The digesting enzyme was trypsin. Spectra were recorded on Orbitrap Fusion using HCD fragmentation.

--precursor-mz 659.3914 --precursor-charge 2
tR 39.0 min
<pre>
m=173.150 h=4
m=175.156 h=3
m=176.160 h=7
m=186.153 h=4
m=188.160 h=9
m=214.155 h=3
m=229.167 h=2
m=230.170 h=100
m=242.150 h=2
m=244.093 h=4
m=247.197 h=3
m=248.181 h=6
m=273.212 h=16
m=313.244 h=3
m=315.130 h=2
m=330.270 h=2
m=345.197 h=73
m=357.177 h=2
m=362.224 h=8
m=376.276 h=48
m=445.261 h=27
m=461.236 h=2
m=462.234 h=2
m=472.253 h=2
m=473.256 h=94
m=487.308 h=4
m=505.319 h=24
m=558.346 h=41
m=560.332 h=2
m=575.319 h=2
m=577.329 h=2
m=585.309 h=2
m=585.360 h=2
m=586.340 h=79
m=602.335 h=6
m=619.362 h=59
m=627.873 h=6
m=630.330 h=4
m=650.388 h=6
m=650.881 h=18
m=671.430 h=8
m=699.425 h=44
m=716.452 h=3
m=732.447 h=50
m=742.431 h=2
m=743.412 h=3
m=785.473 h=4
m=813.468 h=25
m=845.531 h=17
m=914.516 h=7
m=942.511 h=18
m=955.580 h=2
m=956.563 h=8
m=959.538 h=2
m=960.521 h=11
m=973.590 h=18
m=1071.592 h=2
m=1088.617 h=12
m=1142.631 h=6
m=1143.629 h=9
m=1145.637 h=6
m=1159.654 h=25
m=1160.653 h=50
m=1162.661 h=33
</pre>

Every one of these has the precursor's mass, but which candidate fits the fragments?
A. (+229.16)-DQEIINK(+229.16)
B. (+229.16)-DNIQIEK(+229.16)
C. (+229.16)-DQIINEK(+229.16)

Best fit: C

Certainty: 0.99
Peak identities: int. QI-CO (214.16), whole tag (230.17), int. QI (242.15), int. NE (244.09), b1 (345.20), int. INE (357.18), y1 (376.28), a2 (445.26), b2 (473.26), y2-H2O (487.31), y2 (505.32), a3 (558.35), b3 (586.34), y3-NH3 (602.34), y3 (619.36), precursor-H2O 2+ (650.39), precursor-NH3 2+ (650.88), a4 (671.43), b4 (699.43), y4 (732.45), a5 (785.47), b5 (813.47), y5 (845.53), a6 (914.52), b6 (942.51), y6-H2O (955.58), y6-NH3 (956.56), y6 (973.59)